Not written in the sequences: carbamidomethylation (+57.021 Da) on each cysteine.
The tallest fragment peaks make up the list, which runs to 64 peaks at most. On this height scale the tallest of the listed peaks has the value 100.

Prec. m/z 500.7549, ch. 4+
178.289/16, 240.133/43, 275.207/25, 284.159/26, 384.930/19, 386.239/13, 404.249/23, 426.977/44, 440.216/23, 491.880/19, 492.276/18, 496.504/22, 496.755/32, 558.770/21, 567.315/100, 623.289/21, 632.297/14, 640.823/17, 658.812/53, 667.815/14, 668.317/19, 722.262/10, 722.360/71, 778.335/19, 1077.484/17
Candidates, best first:
  EKEAVYEREEAVYEKK (0.90)
Calculated mass: 1998.9898 Da
Explained intensity: 77%
Bond coverage: 7 of 15
Order not fixed by the main ion series: E1-V5, E7-E10
Annotation:
b2-18	240.133
y2	275.207
y4^2+	284.159
y3-18	386.239
y3	404.249
b4-18	440.216
p-17^4+	496.504
p-17^4+ M+1	496.755
b9-18^2+	558.770
y4	567.315
b10-18^2+	623.289
b10^2+	632.297
y10^2+	640.823
b11-18^2+	658.812
b11^2+	667.815
b11^2+ M+1	668.317
y11^2+	722.360

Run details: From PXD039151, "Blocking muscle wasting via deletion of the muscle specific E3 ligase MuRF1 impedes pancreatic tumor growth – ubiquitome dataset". Sample: Mus musculus. Proteins were subjected to digestion with trypsin. Which instrument and fragmentation? Orbitrap Fusion Lumos and HCD.